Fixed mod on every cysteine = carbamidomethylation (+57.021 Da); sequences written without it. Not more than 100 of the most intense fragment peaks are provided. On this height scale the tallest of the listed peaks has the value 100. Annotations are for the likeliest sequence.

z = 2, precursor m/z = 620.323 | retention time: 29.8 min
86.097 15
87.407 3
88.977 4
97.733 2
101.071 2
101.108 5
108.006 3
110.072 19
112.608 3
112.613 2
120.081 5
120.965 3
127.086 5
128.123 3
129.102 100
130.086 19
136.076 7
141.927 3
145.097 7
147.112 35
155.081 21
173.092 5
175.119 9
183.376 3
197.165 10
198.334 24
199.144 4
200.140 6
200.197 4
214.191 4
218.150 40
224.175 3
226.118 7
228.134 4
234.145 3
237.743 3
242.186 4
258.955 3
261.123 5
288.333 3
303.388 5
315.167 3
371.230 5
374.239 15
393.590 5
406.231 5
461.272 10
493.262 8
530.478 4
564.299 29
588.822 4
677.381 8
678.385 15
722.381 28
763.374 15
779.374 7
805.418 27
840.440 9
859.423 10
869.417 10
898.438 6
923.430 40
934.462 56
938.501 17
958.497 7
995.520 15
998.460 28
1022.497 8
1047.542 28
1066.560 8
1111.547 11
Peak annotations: y1 at 147.112 | y2 at 218.150 | y4 at 374.239 | y5 at 461.272 | y8 at 722.381 | y9 at 869.417 | y10 at 998.460 | y11 at 1111.547 | b2 at 242.186 | b3 at 371.230 | b7 at 779.374 | b9 at 923.430 | b10 at 1022.497 | y1-H2O at 129.102 | y1-NH3 at 130.086 | y2-H2O at 200.140 | y9-CH4SO at 805.418 | y10-CH4SO at 934.462 | y11-CH4SO at 1047.542 | b2-H2O at 224.175 | b10-CH4SO at 958.497 | a1 at 101.108 | a2 at 214.191 | internal GVA at 228.134 | internal SGVA at 315.167 | imm. L/I at 86.097 | imm. F at 120.081
Candidate peptides:
#1 KLEM[Oxidation]GGFSGVAK, probability 99%
Formula: C54H90N14O17S; Calculated monoisotopic mass: 1238.6329 Da; Explained intensity: 61%; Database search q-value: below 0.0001; Protein: Putative tropomodulin (G4VJX4); Observed mass: 1238.631 Da; Stretches of unproven order: G5-F7
Further peaks fit a co-eluting peptide: ATAGPYIASGTTK/2 at m/z 619.32, with b2 at 173.092 | y4 at 406.231 | y5 at 493.262 | y6 at 564.299 | y7 at 677.381 | y8 at 840.440

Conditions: Species: Schistosoma mansoni. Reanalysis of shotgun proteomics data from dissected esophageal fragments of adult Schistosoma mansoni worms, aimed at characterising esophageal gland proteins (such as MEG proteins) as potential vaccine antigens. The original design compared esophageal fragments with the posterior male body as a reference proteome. The sample: material: esophageal fragment of adult worm; time: adult, 45 days after mouse infection. The peptides result from digestion with trypsin. Analysis was carried out on Q Exactive HF.